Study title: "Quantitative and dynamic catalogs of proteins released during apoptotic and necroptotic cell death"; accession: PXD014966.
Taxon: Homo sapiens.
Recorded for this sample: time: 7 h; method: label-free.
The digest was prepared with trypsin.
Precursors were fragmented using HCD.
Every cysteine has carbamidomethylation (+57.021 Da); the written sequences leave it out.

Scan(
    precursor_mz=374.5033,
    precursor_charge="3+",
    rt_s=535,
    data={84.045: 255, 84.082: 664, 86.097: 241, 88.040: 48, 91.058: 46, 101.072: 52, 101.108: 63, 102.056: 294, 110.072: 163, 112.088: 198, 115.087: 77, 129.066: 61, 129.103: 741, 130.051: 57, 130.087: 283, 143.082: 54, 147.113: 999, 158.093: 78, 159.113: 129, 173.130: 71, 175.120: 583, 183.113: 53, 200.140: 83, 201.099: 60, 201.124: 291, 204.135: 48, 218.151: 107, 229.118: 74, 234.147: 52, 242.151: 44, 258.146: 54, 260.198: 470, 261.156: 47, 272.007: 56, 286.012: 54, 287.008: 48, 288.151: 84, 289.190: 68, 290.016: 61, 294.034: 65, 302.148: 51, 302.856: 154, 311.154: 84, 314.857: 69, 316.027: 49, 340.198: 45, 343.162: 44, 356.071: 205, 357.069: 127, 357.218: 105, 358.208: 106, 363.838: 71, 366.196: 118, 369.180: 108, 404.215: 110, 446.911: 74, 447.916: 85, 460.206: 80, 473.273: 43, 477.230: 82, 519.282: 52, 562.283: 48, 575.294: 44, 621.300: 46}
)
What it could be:
1. KSEDEEDAAK 99%
Chemical formula: C44H72N12O22; Calculated mass: 1120.4884 Da; Intensity explained: 46%; Bonds covered: 5 of 9; Protein match: RNA 3'-terminal phosphate cyclase (RTCA, O00442); Position in protein: 340-349; Observed mass: 1120.488 Da; Stretches of unproven order: K1-D4
Fragment assignments: imm(E-18) = 84.05 | imm(K-17) = 84.08 | imm(D) = 88.04 | a1 = 101.11 | imm(E) = 102.06 | y1-18 = 129.10 | y1-17 = 130.09 | y1 = 147.11 | y2-18 = 200.14 | y2-17 = 201.12 | y2 = 218.15 | y3 = 289.19 | y4 = 404.22 | b4 = 460.21